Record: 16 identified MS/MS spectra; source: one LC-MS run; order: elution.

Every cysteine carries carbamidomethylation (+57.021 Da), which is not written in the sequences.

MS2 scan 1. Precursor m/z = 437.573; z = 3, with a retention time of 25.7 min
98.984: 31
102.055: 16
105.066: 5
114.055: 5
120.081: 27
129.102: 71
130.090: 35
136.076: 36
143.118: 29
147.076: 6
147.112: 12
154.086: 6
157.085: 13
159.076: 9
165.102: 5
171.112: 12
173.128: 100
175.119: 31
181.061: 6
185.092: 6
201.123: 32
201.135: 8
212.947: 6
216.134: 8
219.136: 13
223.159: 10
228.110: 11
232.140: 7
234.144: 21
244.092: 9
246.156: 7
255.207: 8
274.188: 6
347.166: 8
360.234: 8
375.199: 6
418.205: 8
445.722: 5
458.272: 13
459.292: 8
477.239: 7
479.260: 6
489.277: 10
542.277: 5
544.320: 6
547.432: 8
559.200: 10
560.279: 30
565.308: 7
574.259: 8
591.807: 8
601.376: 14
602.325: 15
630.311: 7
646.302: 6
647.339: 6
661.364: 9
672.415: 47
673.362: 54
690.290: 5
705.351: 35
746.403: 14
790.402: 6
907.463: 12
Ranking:
- KVEAHVQDAVSK, probability 90%
Share of listed intensity explained: 19%
From protein: Succinate-semialdehyde dehydrogenase (LOC112283934, A9TPC4)
Ions assigned:
immonium E	102.055
y1-18	129.102
y1	147.112
y2-18	216.134
y2	234.144
b8-17^2+	445.722
y10^2+	542.277
b5	565.308
y11^2+	591.807
y6-17	630.311
y6	647.339
y7	746.403
b8	907.463

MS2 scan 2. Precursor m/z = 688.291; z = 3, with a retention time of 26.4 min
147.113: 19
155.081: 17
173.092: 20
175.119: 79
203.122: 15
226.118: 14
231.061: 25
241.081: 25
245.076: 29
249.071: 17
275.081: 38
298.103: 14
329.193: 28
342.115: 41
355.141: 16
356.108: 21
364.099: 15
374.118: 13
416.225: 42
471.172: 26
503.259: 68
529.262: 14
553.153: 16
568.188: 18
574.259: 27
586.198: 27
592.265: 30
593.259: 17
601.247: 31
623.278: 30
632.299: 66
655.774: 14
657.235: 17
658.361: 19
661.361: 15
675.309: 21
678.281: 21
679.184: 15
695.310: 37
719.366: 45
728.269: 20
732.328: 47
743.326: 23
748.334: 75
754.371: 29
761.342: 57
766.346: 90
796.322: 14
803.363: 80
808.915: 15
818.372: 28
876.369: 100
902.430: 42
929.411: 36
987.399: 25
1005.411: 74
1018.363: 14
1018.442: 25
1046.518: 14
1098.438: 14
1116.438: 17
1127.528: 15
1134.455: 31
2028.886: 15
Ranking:
- QTHAQEAYEEDEESSGPR, probability 99%
Share of listed intensity explained: 48%
From protein: DnaJ-like protein (LOC112274260, A0A2K1ISN7)
Ions assigned:
int(GP)	155.081
y1	175.119
int(ED)	245.076
y3	329.193
int(EED-18)	356.108
int(EED)	374.118
y4	416.225
y5	503.259
y6	632.299
b6-17	678.281
b6	695.310
y7-18	743.326
b7-18	748.334
y7	761.342
b7	766.346
y8	876.369
b8	929.411
y9-18	987.399
y9	1005.411
y10-18	1116.438
y10	1134.455

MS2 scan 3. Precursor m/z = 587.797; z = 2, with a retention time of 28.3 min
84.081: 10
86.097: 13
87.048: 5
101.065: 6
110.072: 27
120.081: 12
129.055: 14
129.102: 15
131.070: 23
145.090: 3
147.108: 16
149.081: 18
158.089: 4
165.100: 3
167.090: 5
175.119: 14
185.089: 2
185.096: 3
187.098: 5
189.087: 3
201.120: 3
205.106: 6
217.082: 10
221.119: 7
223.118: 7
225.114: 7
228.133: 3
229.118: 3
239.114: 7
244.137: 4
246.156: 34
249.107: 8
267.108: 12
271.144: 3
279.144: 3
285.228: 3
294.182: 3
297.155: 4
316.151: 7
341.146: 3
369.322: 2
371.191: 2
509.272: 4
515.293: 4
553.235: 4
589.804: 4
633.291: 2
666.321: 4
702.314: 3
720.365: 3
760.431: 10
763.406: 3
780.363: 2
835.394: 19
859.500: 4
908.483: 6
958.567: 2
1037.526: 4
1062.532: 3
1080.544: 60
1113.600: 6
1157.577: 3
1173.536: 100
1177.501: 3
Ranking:
- HETANINTFK, probability 99%
Share of listed intensity explained: 21%
Ions assigned:
immonium K-17	84.081
immonium L/I	86.097
immonium H	110.072
immonium F	120.081
y1-18	129.102
a2	239.114
b2	267.108
y2	294.182
y4	509.272
b5	553.235
b6	666.321
b7	780.363
y8	908.483
y9	1037.526

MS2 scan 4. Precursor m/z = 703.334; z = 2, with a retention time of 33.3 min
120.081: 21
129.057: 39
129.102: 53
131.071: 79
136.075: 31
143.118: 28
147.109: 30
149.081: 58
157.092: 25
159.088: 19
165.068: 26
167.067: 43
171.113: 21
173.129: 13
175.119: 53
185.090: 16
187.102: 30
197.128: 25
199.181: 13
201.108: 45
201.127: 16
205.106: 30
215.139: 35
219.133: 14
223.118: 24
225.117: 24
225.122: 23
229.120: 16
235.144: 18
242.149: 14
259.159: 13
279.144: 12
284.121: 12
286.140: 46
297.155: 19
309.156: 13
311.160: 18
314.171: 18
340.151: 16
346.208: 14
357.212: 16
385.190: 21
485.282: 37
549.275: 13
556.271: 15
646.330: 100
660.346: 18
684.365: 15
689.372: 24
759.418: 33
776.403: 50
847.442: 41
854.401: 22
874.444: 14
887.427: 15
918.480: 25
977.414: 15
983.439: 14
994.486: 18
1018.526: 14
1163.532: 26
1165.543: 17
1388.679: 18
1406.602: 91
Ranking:
- ELDSSDLPPNYR, probability 99%
Share of listed intensity explained: 20%
From protein: HNH nuclease domain-containing protein (LOC112281936, A0A2K1KMM3)
Ions assigned:
immonium Y	136.075
y1	175.119
a2	215.139
b2-18	225.122
b3-18	340.151
y4	549.275
y5	646.330
y6	759.418
y7	874.444
y10	1163.532

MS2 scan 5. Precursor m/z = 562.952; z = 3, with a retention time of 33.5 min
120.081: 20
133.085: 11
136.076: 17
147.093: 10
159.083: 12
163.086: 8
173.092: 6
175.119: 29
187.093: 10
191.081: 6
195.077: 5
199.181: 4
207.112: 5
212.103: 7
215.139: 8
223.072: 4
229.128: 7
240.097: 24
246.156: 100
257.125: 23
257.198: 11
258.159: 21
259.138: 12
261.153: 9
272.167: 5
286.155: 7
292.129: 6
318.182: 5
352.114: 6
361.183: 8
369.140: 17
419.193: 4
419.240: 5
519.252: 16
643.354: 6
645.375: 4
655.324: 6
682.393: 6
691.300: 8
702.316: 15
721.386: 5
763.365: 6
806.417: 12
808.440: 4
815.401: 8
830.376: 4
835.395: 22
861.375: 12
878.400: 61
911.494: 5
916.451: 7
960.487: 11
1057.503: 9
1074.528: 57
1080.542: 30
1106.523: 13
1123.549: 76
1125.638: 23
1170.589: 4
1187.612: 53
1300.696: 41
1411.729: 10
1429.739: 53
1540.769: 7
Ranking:
- EQELINLRGDGTGER, probability 99%
Share of listed intensity explained: 35%
Ions assigned:
y1	175.119
b2-18	240.097
y3	361.183
b3-18	369.140
y5	519.252
b12-17^2+	655.324
y7	691.300
y8-17	830.376
y9	960.487
y10-17	1057.503
y10	1074.528
y11-17	1170.589
y11	1187.612
y12	1300.696
y13-18	1411.729
y13	1429.739
y14-17	1540.769

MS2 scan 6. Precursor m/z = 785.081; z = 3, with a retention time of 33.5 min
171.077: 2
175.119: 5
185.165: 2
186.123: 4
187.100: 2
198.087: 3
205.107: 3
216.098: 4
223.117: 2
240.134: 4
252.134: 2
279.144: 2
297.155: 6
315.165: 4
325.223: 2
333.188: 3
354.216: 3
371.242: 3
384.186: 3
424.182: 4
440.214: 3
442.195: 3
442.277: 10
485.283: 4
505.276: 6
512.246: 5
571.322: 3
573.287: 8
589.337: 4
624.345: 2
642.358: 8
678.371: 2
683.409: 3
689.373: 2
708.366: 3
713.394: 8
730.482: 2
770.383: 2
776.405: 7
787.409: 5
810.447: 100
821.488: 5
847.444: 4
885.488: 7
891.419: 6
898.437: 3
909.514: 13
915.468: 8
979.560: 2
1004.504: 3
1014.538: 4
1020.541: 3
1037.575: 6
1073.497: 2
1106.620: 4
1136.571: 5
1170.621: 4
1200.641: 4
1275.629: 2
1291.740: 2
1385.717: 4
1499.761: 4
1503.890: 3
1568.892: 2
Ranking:
- QSVSGAPVKNANYQVPAAEAPVR, probability 99%
Share of listed intensity explained: 64%
From protein: Uncharacterized protein (PHYPA_008536, A0A2K1KEG0)
Ions assigned:
y1	175.119
y3^2+	186.123
b2-18	198.087
b2	216.098
int(PAA)	240.134
b3-18	297.155
b3	315.165
int(PVK)	325.223
y3-17	354.216
y3	371.242
b4-18	384.186
int(PAAEA)	440.214
b5-17	442.195
y4	442.277
b6-18	512.246
y5	571.322
y6-18	624.345
y6	642.358
b8-18	708.366
y7	713.394
y8	810.447
b17-18^2+	847.444
y9	909.514
y10-17	1020.541
y10	1037.575
b12-17	1136.571
y11	1200.641
y13	1385.717
y14	1499.761

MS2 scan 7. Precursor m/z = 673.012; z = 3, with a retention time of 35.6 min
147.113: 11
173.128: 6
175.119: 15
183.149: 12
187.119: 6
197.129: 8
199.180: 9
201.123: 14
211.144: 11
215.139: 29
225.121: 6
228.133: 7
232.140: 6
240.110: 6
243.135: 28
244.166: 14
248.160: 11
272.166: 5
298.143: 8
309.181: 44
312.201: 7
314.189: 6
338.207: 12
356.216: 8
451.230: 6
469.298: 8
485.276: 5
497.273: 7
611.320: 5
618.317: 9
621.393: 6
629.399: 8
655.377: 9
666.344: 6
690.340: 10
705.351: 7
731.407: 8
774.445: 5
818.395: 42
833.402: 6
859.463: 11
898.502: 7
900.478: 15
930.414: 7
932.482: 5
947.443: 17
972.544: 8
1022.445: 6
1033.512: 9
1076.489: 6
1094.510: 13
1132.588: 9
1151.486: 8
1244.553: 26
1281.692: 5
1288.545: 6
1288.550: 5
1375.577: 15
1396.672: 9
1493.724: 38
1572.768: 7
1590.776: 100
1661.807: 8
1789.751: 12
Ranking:
- EILAPPSSKGGGAGEGFDVTK, probability 90%
Share of listed intensity explained: 37%
From protein: OBG-type G domain-containing protein (LOC112294795, A9RSR8)
Ions assigned:
y1	147.113
a2	215.139
b2-18	225.121
b2	243.135
y2	248.160
b3-18	338.207
b3	356.216
int(PPSSK)	497.273
y6	666.344
y12	1094.510
y15	1396.672
y16	1493.724
y17-18	1572.768
y17	1590.776
y18	1661.807

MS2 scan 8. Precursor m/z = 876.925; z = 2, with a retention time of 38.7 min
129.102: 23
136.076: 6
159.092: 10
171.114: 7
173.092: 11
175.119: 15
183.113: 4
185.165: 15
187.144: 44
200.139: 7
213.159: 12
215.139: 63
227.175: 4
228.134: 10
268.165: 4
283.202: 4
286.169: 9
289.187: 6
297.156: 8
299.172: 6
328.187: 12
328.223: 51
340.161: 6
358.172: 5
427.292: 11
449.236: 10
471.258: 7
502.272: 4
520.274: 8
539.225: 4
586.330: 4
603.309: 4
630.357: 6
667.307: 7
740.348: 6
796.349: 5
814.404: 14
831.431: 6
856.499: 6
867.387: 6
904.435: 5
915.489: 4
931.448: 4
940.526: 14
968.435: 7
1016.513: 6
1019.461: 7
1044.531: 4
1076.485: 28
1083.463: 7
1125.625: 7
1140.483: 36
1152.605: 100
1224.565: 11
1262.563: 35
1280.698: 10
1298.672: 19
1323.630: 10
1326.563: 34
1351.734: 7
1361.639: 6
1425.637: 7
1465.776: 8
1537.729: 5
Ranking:
- TILVWGDTAEM(ox)AGGTSK, probability 99%
Share of listed intensity explained: 50%
From protein: pectinesterase (LOC112296037, A0A2K1IXQ5)
Ions assigned:
y1-18	129.102
immonium W	159.092
a2	187.144
b2	215.139
b3	328.223
b4	427.292
y5	449.236
y6	520.274
y7-64	603.309
y7	667.307
y8	796.349
y9	867.387
y10-64	904.435
y10	968.435
y11-64	1019.461
y12-64	1076.485
y11	1083.463
y12	1140.483
y13-64	1262.563
y13	1326.563
b13	1361.639
y14	1425.637

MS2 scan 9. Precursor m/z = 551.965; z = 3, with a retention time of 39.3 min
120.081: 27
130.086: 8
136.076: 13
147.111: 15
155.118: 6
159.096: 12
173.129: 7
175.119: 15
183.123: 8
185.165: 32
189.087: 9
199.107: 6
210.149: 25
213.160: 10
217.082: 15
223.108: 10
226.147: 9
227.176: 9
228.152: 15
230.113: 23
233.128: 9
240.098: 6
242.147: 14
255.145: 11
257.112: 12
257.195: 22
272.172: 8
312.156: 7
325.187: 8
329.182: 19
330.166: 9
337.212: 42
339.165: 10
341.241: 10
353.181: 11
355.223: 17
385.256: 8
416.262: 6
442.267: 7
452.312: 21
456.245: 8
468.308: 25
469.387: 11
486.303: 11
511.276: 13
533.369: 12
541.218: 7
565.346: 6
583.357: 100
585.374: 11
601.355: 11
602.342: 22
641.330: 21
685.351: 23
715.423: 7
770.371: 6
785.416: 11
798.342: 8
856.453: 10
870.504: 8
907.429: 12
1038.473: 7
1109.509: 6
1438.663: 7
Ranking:
- TQVLQDIASDPTLPR, probability 99%
Share of listed intensity explained: 30%
From protein: DNA-directed RNA polymerase subunit (LOC112295028, A9TUT9)
Ions assigned:
y1	175.119
b2	230.113
y2-17	255.145
y2	272.172
b3-17	312.156
b3	329.182
y3	385.256
b4	442.267
int(VLQD)	456.245
y4	486.303
y5-18	565.346
y5	583.357
b6	685.351
y7	785.416
y8	856.453

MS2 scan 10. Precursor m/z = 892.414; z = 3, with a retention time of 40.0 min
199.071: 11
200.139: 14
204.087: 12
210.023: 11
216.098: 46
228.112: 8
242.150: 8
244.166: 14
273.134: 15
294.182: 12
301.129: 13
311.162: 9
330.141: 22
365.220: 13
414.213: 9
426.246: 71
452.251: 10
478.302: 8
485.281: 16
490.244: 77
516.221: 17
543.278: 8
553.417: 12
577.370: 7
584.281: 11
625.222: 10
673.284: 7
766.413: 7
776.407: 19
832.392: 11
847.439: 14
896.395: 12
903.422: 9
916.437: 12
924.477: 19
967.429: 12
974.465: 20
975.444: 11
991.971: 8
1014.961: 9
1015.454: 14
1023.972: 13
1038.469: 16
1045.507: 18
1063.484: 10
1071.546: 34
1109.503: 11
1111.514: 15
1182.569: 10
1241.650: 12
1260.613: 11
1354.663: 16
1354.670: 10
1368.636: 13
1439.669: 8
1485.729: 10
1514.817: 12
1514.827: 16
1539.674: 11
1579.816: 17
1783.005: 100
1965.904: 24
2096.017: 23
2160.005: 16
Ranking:
- SQNWIQNTSLAGEHAAAGSFDPAM(ox)R, probability 90%
Share of listed intensity explained: 44%
From protein: Coatomer subunit alpha (LOC112288608, A0A2K1JUI4)
Ions assigned:
b2-17	199.071
b2	216.098
int(LAG)	242.150
b3	330.141
int(NWI)	414.213
y4-64	426.246
y4	490.244
b4	516.221
y8-64	832.392
y8	896.395
y9	967.429
y10-64	974.465
y20-64^2+	991.971
y20-18^2+	1014.961
y20-17^2+	1015.454
y20^2+	1023.972
y10	1038.469
y11-64	1045.507
y11	1109.503
y12-64	1182.569
y14-64	1368.636
y15-64	1439.669
y21-64	2096.017
y21	2160.005

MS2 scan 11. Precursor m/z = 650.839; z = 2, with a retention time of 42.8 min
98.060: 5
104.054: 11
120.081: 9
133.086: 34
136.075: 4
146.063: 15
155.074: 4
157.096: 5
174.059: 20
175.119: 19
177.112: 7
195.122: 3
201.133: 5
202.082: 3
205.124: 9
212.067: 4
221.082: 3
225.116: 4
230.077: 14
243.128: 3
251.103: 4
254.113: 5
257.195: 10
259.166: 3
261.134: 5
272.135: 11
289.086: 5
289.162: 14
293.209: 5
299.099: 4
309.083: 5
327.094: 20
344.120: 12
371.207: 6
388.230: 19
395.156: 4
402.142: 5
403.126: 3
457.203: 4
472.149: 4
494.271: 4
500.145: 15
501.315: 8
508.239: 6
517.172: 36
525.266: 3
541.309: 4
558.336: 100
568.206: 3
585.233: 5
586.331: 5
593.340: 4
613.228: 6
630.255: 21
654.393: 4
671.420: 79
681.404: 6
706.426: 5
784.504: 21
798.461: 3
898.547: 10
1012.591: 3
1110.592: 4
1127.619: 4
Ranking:
- (ac)-MDNNLIGLVNR, probability 99%
Share of listed intensity explained: 68%
Ions assigned:
immonium M	104.054
a1	146.063
b1	174.059
y1	175.119
int(DN-28)	202.082
int(DN)	230.077
y2-17	272.135
b2	289.086
y2	289.162
int(DNN)	344.120
y3-17	371.207
y3	388.230
b3	403.126
int(DNNL)	457.203
b4-17	500.145
y4	501.315
b4	517.172
y5-17	541.309
y5	558.336
b5-17	613.228
b5	630.255
y6-17	654.393
y6	671.420
y7	784.504
y8	898.547
y9	1012.591
y10-17	1110.592
y10	1127.619

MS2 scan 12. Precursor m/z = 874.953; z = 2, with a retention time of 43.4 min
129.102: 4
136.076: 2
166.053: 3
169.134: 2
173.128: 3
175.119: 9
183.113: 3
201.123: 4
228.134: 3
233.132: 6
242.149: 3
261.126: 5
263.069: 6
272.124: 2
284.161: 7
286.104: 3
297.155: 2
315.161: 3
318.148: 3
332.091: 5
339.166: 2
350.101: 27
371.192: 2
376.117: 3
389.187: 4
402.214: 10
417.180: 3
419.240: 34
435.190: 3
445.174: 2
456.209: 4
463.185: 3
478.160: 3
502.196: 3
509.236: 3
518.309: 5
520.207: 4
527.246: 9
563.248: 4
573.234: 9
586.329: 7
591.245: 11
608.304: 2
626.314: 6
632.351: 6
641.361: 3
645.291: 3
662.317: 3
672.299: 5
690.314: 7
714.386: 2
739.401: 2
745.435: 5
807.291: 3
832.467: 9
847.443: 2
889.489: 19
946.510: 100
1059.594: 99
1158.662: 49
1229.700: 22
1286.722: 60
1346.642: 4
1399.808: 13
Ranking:
- SDM(ox)IGAVLGGSLNVPFR, probability 99%
Share of listed intensity explained: 90%
From protein: GST N-terminal domain-containing protein (LOC112280458, A0A2K1KUA5)
Ions assigned:
int(SL-28)	173.128
y1	175.119
int(SL-18)	183.113
int(SL)	201.123
int(LN)	228.134
int(M(ox)I-28)	233.132
int(IGA)	242.149
int(M(ox)I)	261.126
int(DM(ox))	263.069
b3-64	286.104
int(M(ox)IG)	318.148
b3-18	332.091
b3	350.101
int(M(ox)IGA)	389.187
y3-17	402.214
y3	419.240
a4	435.190
b4-18	445.174
b5-64	456.209
b4	463.185
b5-18	502.196
y4	518.309
b5	520.207
b6-64	527.246
a6	563.248
b6-18	573.234
b6	591.245
b7-64	626.314
y5	632.351
a7	662.317
b7-18	672.299
b7	690.314
b8-64	739.401
y6	745.435
y7	832.467
y8	889.489
y9	946.510
y10	1059.594
y11	1158.662
y12	1229.700
y13	1286.722
y14	1399.808

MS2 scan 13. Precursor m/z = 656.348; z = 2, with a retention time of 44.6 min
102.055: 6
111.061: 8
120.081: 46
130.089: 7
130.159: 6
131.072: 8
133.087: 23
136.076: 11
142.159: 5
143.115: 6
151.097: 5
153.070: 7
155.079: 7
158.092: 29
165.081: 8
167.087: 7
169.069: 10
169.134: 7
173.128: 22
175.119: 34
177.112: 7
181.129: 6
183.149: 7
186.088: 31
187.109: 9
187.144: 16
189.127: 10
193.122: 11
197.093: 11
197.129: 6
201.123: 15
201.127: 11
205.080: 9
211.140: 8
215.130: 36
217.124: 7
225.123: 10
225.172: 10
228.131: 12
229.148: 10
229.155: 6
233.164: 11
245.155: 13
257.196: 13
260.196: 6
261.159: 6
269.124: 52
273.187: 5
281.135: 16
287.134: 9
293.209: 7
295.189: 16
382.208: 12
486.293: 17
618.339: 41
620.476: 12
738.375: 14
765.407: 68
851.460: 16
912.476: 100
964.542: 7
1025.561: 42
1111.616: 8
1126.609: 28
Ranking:
- NATLFFGCLLR, probability 99%
Share of listed intensity explained: 49%
Ions assigned:
immonium F	120.081
a2	158.092
y1	175.119
b2	186.088
int(LF-28)	233.164
int(LF)	261.159
b3-18	269.124
b3	287.134
b4-18	382.208
y5	618.339
y6	765.407
y7	912.476
y8	1025.561
y9	1126.609
Another precursor seems to contribute: SIFLLDYTLAR/2 at m/z 656.37, with b2 201.123, y6 738.375, y7 851.460, y8 964.542, y9 1111.616

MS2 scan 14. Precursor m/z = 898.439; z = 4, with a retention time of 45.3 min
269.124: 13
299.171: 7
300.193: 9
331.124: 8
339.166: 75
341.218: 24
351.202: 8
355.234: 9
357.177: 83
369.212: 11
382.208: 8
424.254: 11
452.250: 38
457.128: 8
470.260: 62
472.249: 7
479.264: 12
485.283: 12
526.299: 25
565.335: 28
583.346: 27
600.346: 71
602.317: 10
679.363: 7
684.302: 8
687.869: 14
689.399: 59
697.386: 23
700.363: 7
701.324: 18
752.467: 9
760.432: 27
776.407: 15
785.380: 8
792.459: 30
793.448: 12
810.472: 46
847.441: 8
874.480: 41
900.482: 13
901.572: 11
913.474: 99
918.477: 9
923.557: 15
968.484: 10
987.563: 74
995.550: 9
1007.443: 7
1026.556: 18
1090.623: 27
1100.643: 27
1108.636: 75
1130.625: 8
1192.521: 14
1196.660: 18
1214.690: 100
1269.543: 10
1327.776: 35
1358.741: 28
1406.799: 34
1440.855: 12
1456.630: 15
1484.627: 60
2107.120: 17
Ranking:
- SQDFNTLRDDYEPGNLGFDPLGLLPTDPAERK, probability 90%
Share of listed intensity explained: 23%
From protein: Chlorophyll a-b binding protein, chloroplastic (LOC112292747, A9SNV6)
Ions assigned:
int(PGN)	269.124
b3	331.124
int(PGNL)	382.208
y4-18	485.283
y5	600.346
y8	913.474
y9	1026.556
b10	1192.521
y11	1196.660
y13	1406.799
a12	1456.630
b12	1484.627
y20	2107.120
Another precursor seems to contribute: EVQLINIINAPLQGFK/2 at m/z 899.02, with y3 351.202, b3 357.177, b4 470.260, y4 479.264, b5 583.346, y6 689.399, b6 697.386, y7 760.432, b7 810.472, y8 874.480, b8 923.557, y9 987.563, y10 1100.643, b10 1108.636, y11 1214.690, y12 1327.776, y13 1440.855

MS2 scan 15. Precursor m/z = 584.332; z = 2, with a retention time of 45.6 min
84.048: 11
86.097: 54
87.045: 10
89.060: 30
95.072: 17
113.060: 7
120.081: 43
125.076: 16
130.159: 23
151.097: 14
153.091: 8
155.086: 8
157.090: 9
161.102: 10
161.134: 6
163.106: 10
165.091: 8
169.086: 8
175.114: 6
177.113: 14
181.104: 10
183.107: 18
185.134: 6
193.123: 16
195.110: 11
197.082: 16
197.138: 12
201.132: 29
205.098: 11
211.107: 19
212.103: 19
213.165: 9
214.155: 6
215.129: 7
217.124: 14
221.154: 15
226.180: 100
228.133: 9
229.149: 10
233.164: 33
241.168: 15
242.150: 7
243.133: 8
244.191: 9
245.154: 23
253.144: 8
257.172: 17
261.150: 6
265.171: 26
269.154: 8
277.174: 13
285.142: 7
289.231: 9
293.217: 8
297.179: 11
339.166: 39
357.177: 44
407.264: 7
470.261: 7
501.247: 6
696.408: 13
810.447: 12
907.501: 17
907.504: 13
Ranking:
- IFPNFAAFLK, probability 90%
Share of listed intensity explained: 17%
From protein: DHAR class glutathione S-transferase (DHAR1, K9Y386)
Ions assigned:
immonium L/I	86.097
immonium F	120.081
a2	233.164
y3	407.264
y6	696.408
y7	810.447
y8	907.504

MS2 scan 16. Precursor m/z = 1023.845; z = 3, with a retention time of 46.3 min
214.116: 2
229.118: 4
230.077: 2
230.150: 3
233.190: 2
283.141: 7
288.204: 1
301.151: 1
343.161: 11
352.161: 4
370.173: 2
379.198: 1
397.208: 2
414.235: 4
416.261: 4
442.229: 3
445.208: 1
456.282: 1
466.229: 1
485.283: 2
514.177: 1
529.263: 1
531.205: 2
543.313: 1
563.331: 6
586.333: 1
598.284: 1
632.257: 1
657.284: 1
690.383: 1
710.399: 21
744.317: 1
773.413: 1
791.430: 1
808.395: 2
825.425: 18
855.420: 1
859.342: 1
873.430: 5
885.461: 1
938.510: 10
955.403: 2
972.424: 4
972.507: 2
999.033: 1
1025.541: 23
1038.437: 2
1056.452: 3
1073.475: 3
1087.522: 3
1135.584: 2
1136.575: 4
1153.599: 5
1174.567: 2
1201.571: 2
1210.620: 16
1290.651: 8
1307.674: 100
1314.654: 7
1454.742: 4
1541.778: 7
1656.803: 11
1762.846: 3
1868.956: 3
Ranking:
- LDNVSDDNVTKLVDSFPGQSIDFFGALR, probability 99%
Share of listed intensity explained: 87%
From protein: Ribulose bisphosphate carboxylase/oxygenase activase, chloroplastic (LOC112292188, A0A2K1JCZ6)
Ions assigned:
b2	229.118
int(DN)	230.077
int(TK)	230.150
int(PGQ)	283.141
y2	288.204
int(NVS)	301.151
b3	343.161
int(PGQS)	370.173
a4	414.235
y4	416.261
b4	442.229
int(KLVD)	456.282
b5	529.263
y5	563.331
int(PGQSID)	598.284
y6	710.399
b15^2+	808.395
y7	825.425
y8	938.510
b9-17	955.403
b9	972.424
y18^2+	999.033
y9	1025.541
b10-17	1056.452
b10	1073.475
y10-18	1135.584
y10-17	1136.575
y10	1153.599
b11	1201.571
y11	1210.620
y12-17	1290.651
y12	1307.674
b12	1314.654
y13	1454.742
y14	1541.778
y15	1656.803
b16	1762.846
y17	1868.956

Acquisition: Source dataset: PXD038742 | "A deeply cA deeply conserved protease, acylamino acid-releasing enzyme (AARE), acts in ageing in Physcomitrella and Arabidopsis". Sample conditions: organism: Physcomitrella patens. The peptides result from digestion with trypsin. Spectra were acquired on Q Exactive.